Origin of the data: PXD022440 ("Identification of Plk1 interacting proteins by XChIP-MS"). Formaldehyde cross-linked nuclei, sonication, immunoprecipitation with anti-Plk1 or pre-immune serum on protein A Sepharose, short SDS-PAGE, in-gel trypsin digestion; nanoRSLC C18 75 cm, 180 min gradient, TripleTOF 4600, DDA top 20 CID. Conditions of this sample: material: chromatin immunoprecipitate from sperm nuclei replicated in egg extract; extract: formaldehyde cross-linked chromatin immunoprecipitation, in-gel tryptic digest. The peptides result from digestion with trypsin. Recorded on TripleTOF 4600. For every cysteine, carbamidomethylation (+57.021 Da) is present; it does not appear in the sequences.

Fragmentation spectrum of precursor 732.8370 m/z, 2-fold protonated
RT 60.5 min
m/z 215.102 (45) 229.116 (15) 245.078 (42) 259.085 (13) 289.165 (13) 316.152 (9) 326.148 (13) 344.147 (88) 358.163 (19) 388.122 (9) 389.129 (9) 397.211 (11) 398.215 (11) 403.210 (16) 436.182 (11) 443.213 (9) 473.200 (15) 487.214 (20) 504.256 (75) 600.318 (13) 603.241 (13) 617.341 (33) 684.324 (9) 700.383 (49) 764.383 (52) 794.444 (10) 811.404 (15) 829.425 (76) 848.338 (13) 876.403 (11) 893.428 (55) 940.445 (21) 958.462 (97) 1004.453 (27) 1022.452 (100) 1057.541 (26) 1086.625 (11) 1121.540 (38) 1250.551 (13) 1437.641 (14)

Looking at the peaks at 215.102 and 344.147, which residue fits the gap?
They sit 129.045 apart, and that matches glutamate (E) (residue mass 129.043).

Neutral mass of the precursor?
1463.659 Da. Working: subtract the proton mass 1.00728 from the m/z, then multiply by 2.

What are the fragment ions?
215.102 is b2 | 245.078 is internal DE | 289.165 is y2 | 316.152 is a3 | 344.147 is b3 | 358.163 is internal EVE | 403.210 is y3 | 443.213 is b4 | 504.256 is y4 | 600.318 is y5-NH3 | 617.341 is y5 | 700.383 is y6-CH4SO | 764.383 is y6 | 829.425 is y7-CH4SO | 848.338 is b7 | 876.403 is y7-NH3 | 893.428 is y7 | 958.462 is y8-CH4SO | 1004.453 is y8-H2O | 1022.452 is y8 | 1057.541 is y9-CH4SO | 1121.540 is y9 | 1250.551 is y10

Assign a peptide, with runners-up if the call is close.
  VDEVEEM[Oxidation]LTNNR (confident)

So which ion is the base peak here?
The signal at m/z 1022.452 is annotated y8: the last 8 residues (EEMLTNNR), charge 1+.

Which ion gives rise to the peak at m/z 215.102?
Peak m/z 215.102 -> b2: the first 2 residues (VD), charge 1+.

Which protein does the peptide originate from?
NADH dehydrogenase [ubiquinone] iron-sulfur protein 2, mitochondrial (ndufs2.S, Q32NR8), residues 251 to 262; it is shared, with other genes numbering 1.